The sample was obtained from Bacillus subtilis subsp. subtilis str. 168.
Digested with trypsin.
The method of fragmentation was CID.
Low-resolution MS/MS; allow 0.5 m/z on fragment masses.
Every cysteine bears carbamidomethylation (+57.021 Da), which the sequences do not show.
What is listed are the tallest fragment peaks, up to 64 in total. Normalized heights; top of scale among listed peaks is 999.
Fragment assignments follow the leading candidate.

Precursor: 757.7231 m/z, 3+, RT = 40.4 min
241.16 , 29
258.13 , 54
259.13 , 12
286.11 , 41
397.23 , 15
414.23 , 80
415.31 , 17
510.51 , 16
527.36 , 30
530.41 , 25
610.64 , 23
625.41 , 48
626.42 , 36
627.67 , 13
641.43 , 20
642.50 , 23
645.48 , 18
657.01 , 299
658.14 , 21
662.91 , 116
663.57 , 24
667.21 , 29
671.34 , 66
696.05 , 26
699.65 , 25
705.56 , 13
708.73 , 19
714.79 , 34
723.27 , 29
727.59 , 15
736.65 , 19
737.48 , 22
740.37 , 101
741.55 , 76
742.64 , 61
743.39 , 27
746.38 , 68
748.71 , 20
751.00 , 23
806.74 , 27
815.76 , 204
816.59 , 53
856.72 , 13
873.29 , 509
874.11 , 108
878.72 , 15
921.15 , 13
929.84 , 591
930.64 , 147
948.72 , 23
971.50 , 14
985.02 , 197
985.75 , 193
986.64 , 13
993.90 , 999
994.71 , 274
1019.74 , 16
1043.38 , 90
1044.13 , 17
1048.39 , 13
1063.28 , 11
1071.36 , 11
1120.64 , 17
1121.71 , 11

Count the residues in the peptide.
Residues: 21.

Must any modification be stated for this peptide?
No modification to report.

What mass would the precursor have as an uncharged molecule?
By the relation M = (m/z − 1.00728) × 3, M is 2270.147 Da.

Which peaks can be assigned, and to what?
{"b2": 286.11, "b3": 414.23, "b3 13C": 415.31, "b4": 527.36, "y5": 530.41, "y12(2+)": 610.64, "b5-NH3": 625.41, "b5": 642.50, "y19-H2O(3+) or y19-NH3(3+)": 657.01, "y13(2+)": 667.21, "b14-H2O(2+)": 740.37, "y15(2+)": 751.00, "y16(2+)": 815.76, "y17(2+)": 873.29, "y18(2+)": 929.84, "y19(2+)": 993.90, "y20(2+)": 1043.38}

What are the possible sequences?
WVQIDEPALVTASSEDVRGAK (confidence 99%)